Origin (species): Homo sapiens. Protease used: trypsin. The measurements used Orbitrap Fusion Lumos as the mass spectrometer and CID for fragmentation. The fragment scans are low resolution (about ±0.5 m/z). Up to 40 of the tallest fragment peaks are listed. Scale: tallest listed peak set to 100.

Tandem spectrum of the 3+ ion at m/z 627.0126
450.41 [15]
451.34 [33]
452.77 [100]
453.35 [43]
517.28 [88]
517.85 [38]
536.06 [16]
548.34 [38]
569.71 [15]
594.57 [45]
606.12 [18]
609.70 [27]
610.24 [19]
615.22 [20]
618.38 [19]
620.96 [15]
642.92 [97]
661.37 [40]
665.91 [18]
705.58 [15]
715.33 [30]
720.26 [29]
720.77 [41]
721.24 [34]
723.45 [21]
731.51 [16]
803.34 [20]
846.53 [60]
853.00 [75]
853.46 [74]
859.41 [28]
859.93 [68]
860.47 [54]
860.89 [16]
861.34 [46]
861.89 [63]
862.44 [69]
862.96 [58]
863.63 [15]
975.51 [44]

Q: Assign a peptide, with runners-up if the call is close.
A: (tmtpro)-EALLDESRPLFER
Confidence in the match: very high, 99%
Competing matches: nothing close

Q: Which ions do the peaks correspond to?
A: y3+ = 451.34; y5+ = 661.37; y7++ = 452.77; y8++ = 517.28; y12++ = 723.45; b3+ = 618.38; b4+ = 731.51; b5+ = 846.53; b6+ = 975.51; b8++ = 609.70; b12++ = 853.00